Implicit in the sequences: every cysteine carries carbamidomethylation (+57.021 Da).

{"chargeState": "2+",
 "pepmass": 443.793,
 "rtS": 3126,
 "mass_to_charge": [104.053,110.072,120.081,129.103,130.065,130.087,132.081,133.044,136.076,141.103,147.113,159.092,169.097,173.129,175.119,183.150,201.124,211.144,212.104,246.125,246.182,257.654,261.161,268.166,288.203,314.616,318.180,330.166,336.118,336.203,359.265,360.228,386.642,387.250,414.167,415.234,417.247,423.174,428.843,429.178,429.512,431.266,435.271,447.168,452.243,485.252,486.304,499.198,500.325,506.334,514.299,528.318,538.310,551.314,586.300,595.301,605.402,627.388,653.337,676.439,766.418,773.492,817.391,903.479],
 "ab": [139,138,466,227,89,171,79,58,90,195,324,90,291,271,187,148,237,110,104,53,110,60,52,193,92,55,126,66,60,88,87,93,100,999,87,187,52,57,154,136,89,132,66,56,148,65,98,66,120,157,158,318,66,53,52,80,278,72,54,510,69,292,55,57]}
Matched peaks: 147.113 y_1 +K, 246.182 y_2 +V, 359.265 y_3 +L, 506.334 y_4 +F, 605.402 y_5 +V, 676.439 y_6 +A, 773.492 y_7 +P, 387.250 y_7++, 211.144 b_2 +LP, 528.318 b_5 +AVF, 129.103 y_1-H2O, 130.087 y_1-NH3, 183.150 a_2, 500.325 a_5, 141.103 int. PA-CO, 169.097 int. PA, 261.161 int. FL, 268.166 int. PAV, 318.180 int. AVF, 360.228 int. VFL, 415.234 int. PAVF, 431.266 int. AVFL, 627.388 int. PAVFLV, 120.081 imm F
Top hit: LPAVFLVK
Reliability: near certain
Modifications: none; Elemental formula: C45H75N9O9; Theoretical neutral mass: 885.5688 Da; Intensity explained: 60%; Cleavages seen: 7 of 7; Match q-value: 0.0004; Order not fixed by the main ion series: none

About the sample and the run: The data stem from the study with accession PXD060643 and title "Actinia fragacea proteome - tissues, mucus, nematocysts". Organism: Actinia fragacea. Sample conditions: extract: SDT buffer protein extract, trypsin digest. Protein cleavage by trypsin. Mass spectrometer Q Exactive HF, fragmentation HCD.